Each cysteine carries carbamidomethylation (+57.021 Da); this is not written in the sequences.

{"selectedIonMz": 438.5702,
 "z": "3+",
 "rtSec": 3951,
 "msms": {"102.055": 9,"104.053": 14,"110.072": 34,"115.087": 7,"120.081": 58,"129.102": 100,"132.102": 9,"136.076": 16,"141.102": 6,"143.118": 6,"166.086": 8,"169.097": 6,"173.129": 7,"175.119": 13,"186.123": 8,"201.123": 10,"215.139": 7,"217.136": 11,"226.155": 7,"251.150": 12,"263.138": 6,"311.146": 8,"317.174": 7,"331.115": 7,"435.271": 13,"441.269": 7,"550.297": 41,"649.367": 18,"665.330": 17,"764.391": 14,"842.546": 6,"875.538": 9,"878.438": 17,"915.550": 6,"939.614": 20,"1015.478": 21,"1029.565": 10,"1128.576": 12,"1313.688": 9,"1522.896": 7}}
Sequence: GKIHNDVDRFL, 99%
Modified residues: none | Formula: C58H92N18O17 | Calculated monoisotopic mass: 1312.6888 Da | Share of listed intensity explained: 43% | Order not shown by the fragments: G1-K2, I3-H4, N5-D6, R9-F10
Annotated peaks: [(110.07, "imm(H)"), (120.08, "imm(F)"), (132.10, "y1"), (141.10, "b3-H2O^2+"), (169.10, "b2-NH3"), (186.12, "b2"), (251.15, "internal IH"), (435.27, "y3"), (550.30, "y4"), (649.37, "y5"), (665.33, "b6"), (878.44, "y7"), (1128.58, "y9"), (1313.69, "precursor")]

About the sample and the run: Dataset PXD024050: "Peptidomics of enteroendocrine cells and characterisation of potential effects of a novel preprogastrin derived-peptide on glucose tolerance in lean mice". In terms of species, the sample is from Mus musculus. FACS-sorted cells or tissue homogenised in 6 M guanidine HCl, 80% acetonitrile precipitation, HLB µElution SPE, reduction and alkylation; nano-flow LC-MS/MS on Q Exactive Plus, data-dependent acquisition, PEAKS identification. Protease digestion: not performed.